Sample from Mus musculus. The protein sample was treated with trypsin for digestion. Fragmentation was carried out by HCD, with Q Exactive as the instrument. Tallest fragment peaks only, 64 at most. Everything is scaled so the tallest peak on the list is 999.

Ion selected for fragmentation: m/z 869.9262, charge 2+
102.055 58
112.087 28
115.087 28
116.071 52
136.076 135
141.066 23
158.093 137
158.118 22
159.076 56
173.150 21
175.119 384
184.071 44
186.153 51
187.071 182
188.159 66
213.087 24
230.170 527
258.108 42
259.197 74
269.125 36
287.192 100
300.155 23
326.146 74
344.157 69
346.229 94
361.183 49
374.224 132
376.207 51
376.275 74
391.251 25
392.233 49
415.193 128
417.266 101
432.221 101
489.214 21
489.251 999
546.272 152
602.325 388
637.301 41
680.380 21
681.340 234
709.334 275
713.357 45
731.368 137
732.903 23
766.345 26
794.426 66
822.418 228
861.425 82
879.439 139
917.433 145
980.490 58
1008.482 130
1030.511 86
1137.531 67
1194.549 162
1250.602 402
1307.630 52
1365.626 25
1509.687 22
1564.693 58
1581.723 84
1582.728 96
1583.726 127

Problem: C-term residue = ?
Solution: Arginine [R].

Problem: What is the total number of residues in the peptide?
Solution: Peptide length = 15 residues.

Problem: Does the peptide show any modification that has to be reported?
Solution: Yes (a TMT 6/10/11-plex tag on the N-terminus).

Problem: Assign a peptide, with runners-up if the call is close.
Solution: {"[TMT6plex]-GSDGYLGEEGIAGER": 0.99}

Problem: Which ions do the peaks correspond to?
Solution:
imm E 102.055
imm R-NH3 112.087
imm Y 136.076
y1-NH3 158.093
internal GE-CO 159.076
y1 175.119
internal GE 187.071
tag ion 230.170
internal AGE 258.108
a1 259.197
b1 287.192
internal LGE 300.155
y3-NH3 344.157
a2 346.229
y3 361.183
b2 374.224
y4-NH3 415.193
y4 432.221
b3 489.251
b4 546.272
y6 602.325
a5 681.340
b5 709.334
y7-H2O 713.357
y7 731.368
a6 794.426
b6 822.418
b7 879.439
y9 917.433
a8 980.490
b8 1008.482
y10 1030.511
b9 1137.531
b10 1194.549
y12 1250.602
b11 1307.630
y13 1365.626

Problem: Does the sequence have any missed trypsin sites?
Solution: Missed sites: 0.

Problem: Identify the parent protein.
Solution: Collagen alpha-6(VI) chain (Col6a6, Q8C6K9), residues 1412 to 1426.

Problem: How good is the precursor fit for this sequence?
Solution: +0.3 ppm, based on a calculated m/z of 869.9259.

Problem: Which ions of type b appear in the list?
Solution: b1, b2, b3, b4, b5, b6, b7, b8, b9, b10 and b11.